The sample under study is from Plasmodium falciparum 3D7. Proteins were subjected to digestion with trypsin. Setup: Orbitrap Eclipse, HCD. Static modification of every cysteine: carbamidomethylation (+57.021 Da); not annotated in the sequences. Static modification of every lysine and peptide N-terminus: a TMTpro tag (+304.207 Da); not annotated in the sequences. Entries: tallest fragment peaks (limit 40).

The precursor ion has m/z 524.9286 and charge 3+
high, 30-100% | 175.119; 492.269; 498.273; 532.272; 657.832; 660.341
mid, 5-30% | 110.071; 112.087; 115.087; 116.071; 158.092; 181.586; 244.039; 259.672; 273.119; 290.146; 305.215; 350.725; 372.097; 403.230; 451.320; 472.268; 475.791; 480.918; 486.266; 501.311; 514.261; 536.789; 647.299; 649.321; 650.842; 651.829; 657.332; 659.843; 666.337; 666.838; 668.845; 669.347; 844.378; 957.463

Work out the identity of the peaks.
175.119 y1, 290.146 y2, 403.230 y3, 532.272 y4, 647.299 y5, 259.672 b2++, 158.092 y1-NH3, 273.119 y2-NH3, 514.261 y4-H2O, 844.378 y7-H3PO4, 957.463 y8-H3PO4, 501.311 b2-NH3, 350.725 b4-H3PO4++, 472.268 b6-H3PO4++, 536.789 b7-H3PO4++, 650.842 b9-H3PO4++, 492.269 parent-H3PO4+++, 112.087 immonium R-NH3, 305.215 intact tag

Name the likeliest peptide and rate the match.
GRLS[Phospho]QDEIDR - very strong, 99%

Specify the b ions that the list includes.
b2.

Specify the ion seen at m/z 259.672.
Ion: b2++. m/z: 259.672. Corresponds to the first 2 residues (GR), charge 2+.

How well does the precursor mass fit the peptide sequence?
Calculation gives m/z 524.9283, hence an error of +0.7 ppm.

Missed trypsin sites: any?
1 missed, following R2.